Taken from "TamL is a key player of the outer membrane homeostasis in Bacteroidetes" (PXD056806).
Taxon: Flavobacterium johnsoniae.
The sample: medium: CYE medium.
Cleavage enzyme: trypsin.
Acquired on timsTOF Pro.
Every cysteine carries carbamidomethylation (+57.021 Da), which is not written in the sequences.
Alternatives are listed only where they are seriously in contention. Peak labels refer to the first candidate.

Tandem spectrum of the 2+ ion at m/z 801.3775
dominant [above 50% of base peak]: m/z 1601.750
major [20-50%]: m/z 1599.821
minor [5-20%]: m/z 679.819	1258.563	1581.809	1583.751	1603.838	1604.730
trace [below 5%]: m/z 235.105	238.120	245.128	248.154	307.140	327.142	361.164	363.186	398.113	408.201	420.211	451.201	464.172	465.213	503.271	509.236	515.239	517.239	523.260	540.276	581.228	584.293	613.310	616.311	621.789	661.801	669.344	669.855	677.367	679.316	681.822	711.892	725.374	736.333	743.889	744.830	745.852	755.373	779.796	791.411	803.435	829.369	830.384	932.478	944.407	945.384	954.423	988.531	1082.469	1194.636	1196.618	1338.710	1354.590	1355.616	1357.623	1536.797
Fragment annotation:
m/z 1601.75: parent
m/z 1258.56: y11
m/z 679.82: y12(2+) isotope
m/z 679.32: y12(2+)
m/z 420.21: y4
m/z 944.41: y8
m/z 1357.62: y12
m/z 245.13: b2
m/z 1354.59: b12
m/z 744.83: y13(2+)
m/z 755.37: b7-H2O
m/z 829.37: y7
m/z 363.19: y3
m/z 736.33: y13-NH3(2+)
ID: LMVEGKDFFDGDTK
Confidence: 0.90
Next best: nothing close
Mods: none | Molecular formula: C71H108N16O24S | Calculated monoisotopic mass: 1600.7443 Da | Precursor mass error: -2.4 ppm | Backbone bonds with an ion: 8 of 13 | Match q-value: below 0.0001 | Stretches of unproven order: E4-K6, F8-D10, T13-K14